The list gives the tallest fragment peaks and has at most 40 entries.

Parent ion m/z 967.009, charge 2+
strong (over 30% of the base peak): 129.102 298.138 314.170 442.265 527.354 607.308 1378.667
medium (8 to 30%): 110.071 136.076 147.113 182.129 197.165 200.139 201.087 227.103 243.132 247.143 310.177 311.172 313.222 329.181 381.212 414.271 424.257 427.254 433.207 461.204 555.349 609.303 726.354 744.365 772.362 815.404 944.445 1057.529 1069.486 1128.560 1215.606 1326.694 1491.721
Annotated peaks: y5 = 607.308, y1-H2O = 129.102, internal PEA = 298.138, b4 = 442.265, a5 = 527.354, y12 = 1378.667, internal AEL = 314.170, b3-H2O = 311.172, b5 = 555.349, b3 = 329.181, imm H = 110.071, y11 = 1215.606, y6 = 744.365, a4 = 414.271, y3 = 381.212, y2 = 310.177, imm Y = 136.076, y7 = 815.404, internal EL = 243.132, internal AE = 201.087, y1 = 147.113, b2 = 200.139, y9 = 1057.529, internal PEAY = 461.204, internal PE = 227.103, y6-H2O = 726.354, b4-H2O = 424.257, y8 = 944.445, y10 = 1128.560, b2-H2O = 182.129, b12 = 1326.694, internal AELI = 427.254
Match: KAELIYSALEAHPEAYK, 0.99
Elemental formula: C89H137N21O27
Theoretical neutral mass: 1931.9993 Da
Matched intensity: 88%
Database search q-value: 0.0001
Source protein: phosphoserine transaminase (ser-7, Q7RWH9)
Residues: 336-352
Measured neutral mass: 1932.003 Da

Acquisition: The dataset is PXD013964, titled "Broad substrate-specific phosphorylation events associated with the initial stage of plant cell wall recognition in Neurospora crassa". Species: Neurospora crassa. Experimental condition: strain: FGSC 2489; genotype: wild type; medium: Vogel's salts, pre-grown on 2% sucrose; treatment: glucomannodextrins; dose: 2 mM; time: 2 minute. The protease here was trypsin. Spectra were acquired on Q Exactive.